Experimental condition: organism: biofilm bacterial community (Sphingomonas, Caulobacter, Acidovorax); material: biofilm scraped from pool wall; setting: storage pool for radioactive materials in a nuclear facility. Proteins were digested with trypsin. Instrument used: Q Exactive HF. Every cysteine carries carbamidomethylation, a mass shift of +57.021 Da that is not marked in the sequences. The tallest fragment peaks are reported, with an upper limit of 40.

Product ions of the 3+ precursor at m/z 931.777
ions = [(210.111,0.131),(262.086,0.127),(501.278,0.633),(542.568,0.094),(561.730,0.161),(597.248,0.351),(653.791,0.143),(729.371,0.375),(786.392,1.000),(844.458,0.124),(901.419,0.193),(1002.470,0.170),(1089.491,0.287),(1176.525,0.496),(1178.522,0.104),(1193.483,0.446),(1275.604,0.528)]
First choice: NM[+15.9949]ITGAAQM[+15.9949]DGAILVVSSTDGPMPQTR, 90%
Modifications: oxidation on M2 and oxidation on M9
Explained intensity: 79%
Bonds covered: 10 of 26
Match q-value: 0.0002
Precursor neutral mass: 2792.309 Da
Interpreted peaks: 262.086: b2, 501.278: y4, 729.371: y6, 786.392: y7, 901.419: y8, 1002.470: y9, 1089.491: y10, 1176.525: y11, 1193.483: b12, 1275.604: y12